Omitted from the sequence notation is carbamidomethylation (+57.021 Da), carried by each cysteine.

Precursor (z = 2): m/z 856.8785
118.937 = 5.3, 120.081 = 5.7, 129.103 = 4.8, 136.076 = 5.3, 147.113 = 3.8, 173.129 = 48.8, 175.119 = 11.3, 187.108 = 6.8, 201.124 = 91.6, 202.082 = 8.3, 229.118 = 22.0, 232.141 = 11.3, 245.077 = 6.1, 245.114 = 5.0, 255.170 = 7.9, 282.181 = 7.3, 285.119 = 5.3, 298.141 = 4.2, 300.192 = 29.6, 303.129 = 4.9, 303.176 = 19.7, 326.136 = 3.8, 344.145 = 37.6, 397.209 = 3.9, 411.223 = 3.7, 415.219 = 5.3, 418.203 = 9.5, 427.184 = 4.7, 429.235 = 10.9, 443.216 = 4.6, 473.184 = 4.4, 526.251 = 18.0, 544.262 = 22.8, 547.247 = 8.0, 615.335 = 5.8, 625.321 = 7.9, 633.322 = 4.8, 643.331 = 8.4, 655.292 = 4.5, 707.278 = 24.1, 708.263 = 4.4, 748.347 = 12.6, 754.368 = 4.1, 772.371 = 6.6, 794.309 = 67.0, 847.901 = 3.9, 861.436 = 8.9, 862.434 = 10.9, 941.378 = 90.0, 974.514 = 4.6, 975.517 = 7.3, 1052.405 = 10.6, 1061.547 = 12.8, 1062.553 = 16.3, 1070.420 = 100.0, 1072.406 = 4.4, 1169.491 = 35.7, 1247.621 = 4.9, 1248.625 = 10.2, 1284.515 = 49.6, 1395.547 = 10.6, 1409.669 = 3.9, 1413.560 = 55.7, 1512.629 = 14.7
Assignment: unidentified
Measured neutral mass: 1711.742 Da

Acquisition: Conditions of this sample: organism: Synechococcus; treatment: cyanophage infection. The protease used was trypsin. The fragmentation method was HCD, and the measurements were made on Q Exactive.